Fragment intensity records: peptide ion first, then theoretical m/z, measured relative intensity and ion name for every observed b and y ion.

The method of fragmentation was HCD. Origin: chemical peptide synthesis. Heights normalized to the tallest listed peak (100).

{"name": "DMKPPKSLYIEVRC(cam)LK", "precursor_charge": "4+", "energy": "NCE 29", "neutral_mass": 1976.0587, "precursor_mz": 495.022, "mz_values": [917.524, 804.440, 801.955, 753.429, 704.903, 697.370, 675.397, 640.855, 621.351, 597.339, 577.671, 576.329, 569.275, 540.797, 534.973, 530.778, 502.622, 472.222, 470.271, 459.266, 449.247, 427.573, 402.723, 392.705, 349.189, 338.202, 260.197, 247.075, 147.113], "intensity_values": [4, 7, 12, 13, 6, 5, 4, 59, 8, 25, 55, 5, 2, 46, 100, 3, 10, 4, 2, 15, 4, 2, 2, 5, 3, 40, 3, 6, 17], "assignment": ["y7", "y6", "y13(2+)", "y12(2+)", "y11(2+)", "b6", "y5", "y10(2+)", "y15(3+)", "y9(2+)", "y14(3+)", "y4", "b5", "y8(2+)", "y13(3+)", "b9(2+)", "y12(3+)", "b4", "y11(3+)", "y7(2+)", "b8(2+)", "y10(3+)", "y6(2+)", "b7(2+)", "b6(2+)", "y5(2+)", "y2", "b2", "y1"]}

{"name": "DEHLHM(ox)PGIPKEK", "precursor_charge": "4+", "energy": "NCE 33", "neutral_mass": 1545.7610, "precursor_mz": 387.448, "mz_values": [1143.525, 779.314, 768.461, 671.409, 632.279, 614.387, 501.303, 495.220, 467.198, 438.687, 404.250, 390.161, 384.734, 382.136, 316.643, 276.155, 256.825, 251.155, 245.077, 147.113], "intensity_values": [1, 14, 9, 15, 31, 5, 100, 14, 37, 2, 25, 46, 29, 25, 32, 32, 2, 49, 6, 19], "assignment": ["b10", "b6", "y7", "y6", "b5", "y5", "y4", "b4", "b8(2+)", "b7(2+)", "y3", "b6(2+)", "y7(2+)", "b3", "b5(2+)", "y2", "y7(3+)", "y4(2+)", "b2", "y1"]}

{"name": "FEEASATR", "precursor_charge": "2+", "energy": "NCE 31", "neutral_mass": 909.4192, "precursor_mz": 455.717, "mz_values": [763.358, 634.315, 505.273, 434.236, 406.161, 347.204, 277.118, 276.167, 175.119], "intensity_values": [29, 100, 33, 21, 5, 5, 36, 2, 12], "assignment": ["y7", "y6", "y5", "y4", "b3", "y3", "b2", "y2", "y1"]}

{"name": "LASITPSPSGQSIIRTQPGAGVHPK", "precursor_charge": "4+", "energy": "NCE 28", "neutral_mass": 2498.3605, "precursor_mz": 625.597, "mz_values": [1058.069, 1007.545, 959.019, 915.503, 866.976, 854.462, 823.460, 794.950, 762.426, 730.920, 705.715, 687.404, 672.032, 670.377, 665.373, 639.682, 630.862, 610.671, 608.352, 574.320, 537.314, 487.616, 486.292, 385.245, 381.716, 381.224, 304.679, 272.160, 244.166, 185.128, 147.113], "intensity_values": [4, 20, 8, 36, 22, 3, 25, 15, 26, 70, 59, 25, 100, 12, 6, 13, 45, 81, 6, 9, 7, 2, 23, 8, 26, 3, 1, 19, 21, 34, 4], "assignment": ["y21(2+)", "y20(2+)", "y19(2+)", "y18(2+)", "y17(2+)", "b9", "y16(2+)", "y15(2+)", "y8", "y14(2+)", "y21(3+)", "y13(2+)", "y20(3+)", "b7", "y7", "y19(3+)", "y12(2+)", "y18(3+)", "y6", "y11(2+)", "y5", "y14(3+)", "b5", "b4", "y8(2+)", "y3", "y6(2+)", "b3", "y2", "b2", "y1"]}

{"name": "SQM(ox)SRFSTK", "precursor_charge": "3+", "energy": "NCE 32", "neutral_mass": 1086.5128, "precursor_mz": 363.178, "mz_values": [725.394, 638.362, 500.748, 436.718, 363.201, 363.133, 335.193, 319.685, 248.160, 216.098, 147.113], "intensity_values": [13, 3, 3, 27, 80, 2, 14, 15, 23, 22, 100], "assignment": ["y6", "y5", "y8(2+)", "y7(2+)", "y6(2+)", "b3", "y3", "y5(2+)", "y2", "b2", "y1"]}

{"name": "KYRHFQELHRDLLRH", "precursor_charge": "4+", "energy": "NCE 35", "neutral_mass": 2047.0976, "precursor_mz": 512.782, "mz_values": [800.926, 732.397, 732.394, 658.863, 653.373, 640.675, 631.683, 620.323, 594.833, 586.320, 585.326, 579.650, 538.346, 534.287, 530.312, 504.260, 495.251, 488.600, 473.770, 465.918, 448.267, 430.730, 425.262, 405.241, 368.198, 366.701, 312.178, 293.166, 156.077], "intensity_values": [7, 14, 14, 20, 7, 77, 3, 4, 19, 13, 8, 2, 17, 6, 13, 40, 5, 12, 6, 3, 3, 5, 3, 5, 2, 7, 2, 7, 100], "assignment": ["y12(2+)", "y11(2+)", "b5", "y10(2+)", "y5", "y14(3+)", "b14(3+)", "b9(2+)", "y9(2+)", "y13(3+)", "b4", "b13(3+)", "y4", "y12(3+)", "y8(2+)", "b11(3+)", "b7(2+)", "y11(3+)", "y7(2+)", "b10(3+)", "b3", "b6(2+)", "y3", "y6(2+)", "b8(3+)", "b5(2+)", "y2", "b4(2+)", "y1"]}

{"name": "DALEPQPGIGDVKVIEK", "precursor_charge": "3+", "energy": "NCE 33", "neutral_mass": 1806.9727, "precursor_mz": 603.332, "mz_values": [1379.789, 1154.678, 1057.625, 1000.604, 887.520, 830.498, 754.920, 751.362, 715.471, 690.398, 641.872, 616.403, 577.843, 529.316, 500.806, 488.308, 444.263, 429.198, 389.239, 358.239, 300.155, 276.155, 187.071, 147.113], "intensity_values": [1, 83, 6, 3, 23, 3, 4, 5, 9, 38, 2, 6, 100, 4, 2, 6, 3, 11, 8, 5, 50, 9, 62, 12], "assignment": ["y13", "y11", "y10", "y9", "y8", "y7", "y14(2+)", "b7", "y6", "y13(2+)", "y12(2+)", "y5", "y11(2+)", "y10(2+)", "y9(2+)", "y4", "y8(2+)", "b4", "y3", "y6(2+)", "b3", "y2", "b2", "y1"]}

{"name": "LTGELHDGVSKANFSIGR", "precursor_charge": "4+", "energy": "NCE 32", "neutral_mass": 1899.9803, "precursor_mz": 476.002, "mz_values": [1250.649, 1135.622, 979.532, 892.500, 843.932, 815.421, 764.405, 750.900, 694.357, 693.368, 625.828, 604.817, 596.639, 579.325, 576.297, 569.299, 568.315, 562.957, 557.290, 543.950, 500.935, 490.270, 463.241, 446.754, 432.257, 345.224, 272.160, 232.140, 215.139, 175.119], "intensity_values": [6, 5, 14, 4, 6, 8, 71, 22, 82, 66, 56, 7, 100, 50, 5, 5, 32, 93, 11, 8, 32, 34, 47, 11, 66, 13, 4, 10, 27, 25], "assignment": ["y12", "y11", "y9", "y8", "y16(2+)", "y15(2+)", "y7", "y14(2+)", "y13(2+)", "y6", "y12(2+)", "b12(2+)", "y17(3+)", "y5", "b17(3+)", "b11(2+)", "y11(2+)", "y16(3+)", "b16(3+)", "y15(3+)", "y14(3+)", "y9(2+)", "y13(3+)", "y8(2+)", "y4", "y3", "b3", "y2", "b2", "y1"]}